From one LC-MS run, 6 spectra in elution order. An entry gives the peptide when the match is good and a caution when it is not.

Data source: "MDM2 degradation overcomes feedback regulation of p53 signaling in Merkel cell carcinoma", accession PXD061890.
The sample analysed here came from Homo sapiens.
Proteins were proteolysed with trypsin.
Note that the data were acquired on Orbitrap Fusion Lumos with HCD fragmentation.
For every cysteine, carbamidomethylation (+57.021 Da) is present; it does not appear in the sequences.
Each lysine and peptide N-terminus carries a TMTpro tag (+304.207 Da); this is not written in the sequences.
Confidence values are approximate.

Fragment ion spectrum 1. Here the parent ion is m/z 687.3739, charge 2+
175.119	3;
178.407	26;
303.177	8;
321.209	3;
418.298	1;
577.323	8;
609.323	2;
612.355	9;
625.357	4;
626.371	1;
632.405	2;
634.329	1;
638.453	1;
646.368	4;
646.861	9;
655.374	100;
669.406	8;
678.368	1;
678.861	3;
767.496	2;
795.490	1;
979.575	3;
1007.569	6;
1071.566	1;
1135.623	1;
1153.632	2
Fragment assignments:
- 175.12: y(1)
- 303.18: y(2)
- 418.30: b(1)
- 655.37: precursor-CH4SO++
- 678.37: precursor-H2O++
- 678.86: precursor-NH3++
- 767.50: a(4)
- 795.49: b(4)
- 1007.57: b(6)-CH4SO
- 1071.57: b(6)
- 1135.62: b(7)-CH4SO
Peptide call: LLIEM[Oxidation]EQR with a sodium ion in place of a proton (+21.982 Da) (unlocalised)
Confidence: 0.40
Next best: another sequence or form (confidence 0.60)

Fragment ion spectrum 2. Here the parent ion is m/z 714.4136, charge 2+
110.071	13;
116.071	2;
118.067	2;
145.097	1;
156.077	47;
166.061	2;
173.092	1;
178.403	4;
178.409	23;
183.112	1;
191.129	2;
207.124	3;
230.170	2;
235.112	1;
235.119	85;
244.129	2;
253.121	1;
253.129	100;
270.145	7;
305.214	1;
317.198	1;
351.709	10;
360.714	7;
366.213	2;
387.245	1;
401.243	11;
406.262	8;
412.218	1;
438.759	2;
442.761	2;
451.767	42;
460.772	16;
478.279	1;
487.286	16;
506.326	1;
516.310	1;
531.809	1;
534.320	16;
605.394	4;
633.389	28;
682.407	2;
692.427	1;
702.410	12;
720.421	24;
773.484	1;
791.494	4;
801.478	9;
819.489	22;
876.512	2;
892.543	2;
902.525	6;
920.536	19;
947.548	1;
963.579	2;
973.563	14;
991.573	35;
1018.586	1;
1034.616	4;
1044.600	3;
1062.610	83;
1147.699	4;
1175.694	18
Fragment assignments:
- 110.07: Imm-H
- 145.10: int(TA-CO)
- 156.08: y(1)
- 173.09: int(TA)
- 235.12: y(2)-H2O
- 244.13: int(TAA)
- 253.13: y(2)
- 305.21: cleaved tag
- 366.21: y(3)
- 406.26: b(1)
- 506.33: a(2)
- 516.31: b(2)-H2O
- 534.32: b(2)
- 605.39: a(3)
- 633.39: b(3)
- 692.43: a(4)
- 702.41: b(4)-H2O
- 720.42: b(4)
- 791.49: a(5)
- 801.48: b(5)-H2O
- 819.49: b(5)
- 892.54: a(6)
- 902.53: b(6)-H2O
- 920.54: b(6)
- 963.58: a(7)
- 973.56: b(7)-H2O
- 991.57: b(7)
- 1034.62: a(8)
- 1044.60: b(8)-H2O
- 1062.61: b(8)
- 1147.70: a(9)
- 1175.69: b(9)
Peptide call: TQVSVTAAIPH
Confidence: 0.99
Modified residues: only the fixed ones
Share of listed intensity explained: 77%
Protein match: Cyclin-dependent kinase 12 (CDK12, Q9NYV4)
Residues whose order the peaks leave open: none

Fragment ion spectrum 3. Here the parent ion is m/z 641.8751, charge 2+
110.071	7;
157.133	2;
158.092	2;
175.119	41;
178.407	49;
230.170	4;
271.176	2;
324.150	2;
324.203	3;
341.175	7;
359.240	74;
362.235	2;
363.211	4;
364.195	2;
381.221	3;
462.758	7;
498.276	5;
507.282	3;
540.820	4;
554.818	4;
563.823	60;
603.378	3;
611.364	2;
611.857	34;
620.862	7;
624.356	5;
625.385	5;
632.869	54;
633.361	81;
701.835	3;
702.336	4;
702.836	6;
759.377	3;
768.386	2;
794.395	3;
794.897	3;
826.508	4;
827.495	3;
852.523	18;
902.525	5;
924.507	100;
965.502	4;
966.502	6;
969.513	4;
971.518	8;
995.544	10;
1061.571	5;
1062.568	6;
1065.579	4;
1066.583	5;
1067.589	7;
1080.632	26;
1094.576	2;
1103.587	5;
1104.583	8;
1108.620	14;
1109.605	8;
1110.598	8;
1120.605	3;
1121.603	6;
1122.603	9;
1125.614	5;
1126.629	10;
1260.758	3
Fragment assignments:
- 158.09: y(1)-NH3
- 175.12: y(1)
- 271.18: y(2)-NH3
- 359.24: y(3)
- 362.24: b(1)
- 603.38: b(4)
- 632.87: precursor-H2O++
- 633.36: precursor-NH3++
- 924.51: b(7)
- 995.54: b(8)
- 1080.63: a(9)
- 1108.62: b(9)
Peptide call: GAVAIADAIR, carrying a sodium ion in place of a proton (+21.982 Da) at an undetermined site
Confidence: 0.90
Protein match: Ran GTPase-activating protein 1 (RANGAP1, P46060)

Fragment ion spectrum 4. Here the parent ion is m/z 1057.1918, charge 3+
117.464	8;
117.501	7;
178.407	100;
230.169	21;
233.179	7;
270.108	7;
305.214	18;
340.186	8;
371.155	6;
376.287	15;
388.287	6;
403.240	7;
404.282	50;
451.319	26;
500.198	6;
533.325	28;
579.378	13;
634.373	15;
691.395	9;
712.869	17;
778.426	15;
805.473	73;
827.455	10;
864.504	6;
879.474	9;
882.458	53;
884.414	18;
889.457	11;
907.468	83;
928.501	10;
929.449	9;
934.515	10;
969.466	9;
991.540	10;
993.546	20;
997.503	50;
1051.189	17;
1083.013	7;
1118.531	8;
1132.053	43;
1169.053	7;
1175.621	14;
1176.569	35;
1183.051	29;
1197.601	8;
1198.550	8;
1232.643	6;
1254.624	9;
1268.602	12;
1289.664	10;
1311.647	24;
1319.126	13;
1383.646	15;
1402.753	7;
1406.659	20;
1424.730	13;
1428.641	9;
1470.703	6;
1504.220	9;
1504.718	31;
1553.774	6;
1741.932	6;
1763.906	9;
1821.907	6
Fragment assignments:
- 270.11: int(PGD)
- 305.21: cleaved tag
- 340.19: int(EPL)
- 371.16: int(GSEP)
- 376.29: a(1)
- 403.24: y(4)++
- 404.28: b(1)
- 451.32: y(1)
- 533.33: b(2)
- 579.38: y(2)
- 634.37: b(3)
- 691.40: b(4)
- 712.87: y(11)++
- 778.43: b(5)
- 805.47: y(4)
- 879.47: a(6)
- 882.46: y(14)++
- 889.46: b(6)-H2O
- 907.47: b(6)
- 997.50: y(16)++
- 1051.19: precursor-H2O+++
- 1132.05: y(19)++
- 1176.57: b(9)
- 1197.60: y(8)
- 1254.62: y(9)
- 1268.60: y(22)++
- 1311.65: y(10)
- 1319.13: y(23)++
- 1383.65: y(24)++
- 1406.66: b(11)
- 1424.73: y(11)
- 1553.77: y(12)
- 1763.91: y(14)
Peptide call: VETGSEPGDTEPLELGGPGAEPEQK with a potassium ion in place of a proton (+37.956 Da); the site is not settled
Confidence: 0.90
Protein match: Hypoxia up-regulated protein 1 (HYOU1, Q9Y4L1)

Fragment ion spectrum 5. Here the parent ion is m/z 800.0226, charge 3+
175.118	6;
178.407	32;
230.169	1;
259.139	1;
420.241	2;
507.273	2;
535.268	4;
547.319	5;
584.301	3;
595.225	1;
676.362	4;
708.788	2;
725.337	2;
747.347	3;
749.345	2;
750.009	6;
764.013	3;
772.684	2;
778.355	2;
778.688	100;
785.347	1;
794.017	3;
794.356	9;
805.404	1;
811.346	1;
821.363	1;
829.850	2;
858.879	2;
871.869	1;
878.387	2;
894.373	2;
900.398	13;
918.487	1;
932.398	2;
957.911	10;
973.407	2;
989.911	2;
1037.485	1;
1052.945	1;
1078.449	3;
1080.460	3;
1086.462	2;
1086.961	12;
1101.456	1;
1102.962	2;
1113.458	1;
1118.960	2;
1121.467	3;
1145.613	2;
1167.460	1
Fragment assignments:
- 175.12: y(1)
- 259.14: y(2)-NH3
- 420.24: b(1)
- 507.27: a(2)
- 535.27: b(2)
- 547.32: y(5)
- 676.36: y(6)
- 747.35: b(4)-CH4SO
- 778.69: precursor-CH4SO+++
- 785.35: y(13)-H2O++
- 794.02: precursor-H2O+++
- 794.36: y(13)++
- 805.40: y(7)
- 811.35: b(4)
- 858.88: y(14)++
- 878.39: b(5)-CH4SO
- 900.40: y(15)-CH4SO++
- 918.49: y(8)
- 932.40: y(15)++
- 957.91: y(16)-CH4SO++
- 989.91: y(16)++
- 1145.61: y(10)
Peptide call: DDM[Oxidation]EMCELNLEETGLTR + a sodium ion in place of a proton (+21.982 Da) (site open)
Confidence: 0.90
Protein match: Unconventional myosin-VI (MYO6, Q9UM54)

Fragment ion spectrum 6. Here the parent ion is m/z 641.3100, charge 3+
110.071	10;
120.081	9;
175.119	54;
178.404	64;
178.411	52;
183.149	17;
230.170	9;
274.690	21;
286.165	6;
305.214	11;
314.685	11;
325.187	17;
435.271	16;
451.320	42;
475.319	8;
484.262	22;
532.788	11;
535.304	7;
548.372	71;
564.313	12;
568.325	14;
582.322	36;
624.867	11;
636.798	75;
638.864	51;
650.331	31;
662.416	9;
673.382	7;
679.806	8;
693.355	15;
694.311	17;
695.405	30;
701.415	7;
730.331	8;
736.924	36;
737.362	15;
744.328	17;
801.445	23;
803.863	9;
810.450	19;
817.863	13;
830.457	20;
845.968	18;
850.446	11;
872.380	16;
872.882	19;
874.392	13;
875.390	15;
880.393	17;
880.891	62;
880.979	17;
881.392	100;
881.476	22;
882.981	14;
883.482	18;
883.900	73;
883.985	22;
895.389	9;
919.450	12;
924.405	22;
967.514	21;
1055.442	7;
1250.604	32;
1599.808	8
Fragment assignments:
- 120.08: Imm-F
- 175.12: y(1)
- 305.21: cleaved tag
- 435.27: y(3)
- 535.30: b(2)
- 564.31: y(4)
- 636.80: y(10)++
- 650.33: b(3)
- 693.36: y(5)
- 694.31: y(11)++
- 737.36: b(4)
- 850.45: b(5)
- 924.41: y(7)-NH3
- 1055.44: y(8)-NH3
Peptide call: TEDSLMPEEEFLR, carrying a sodium ion in place of a proton (+21.982 Da) at an undetermined site
Confidence: 0.90
Protein match: Splicing factor 3A subunit 1 (SF3A1, Q15459)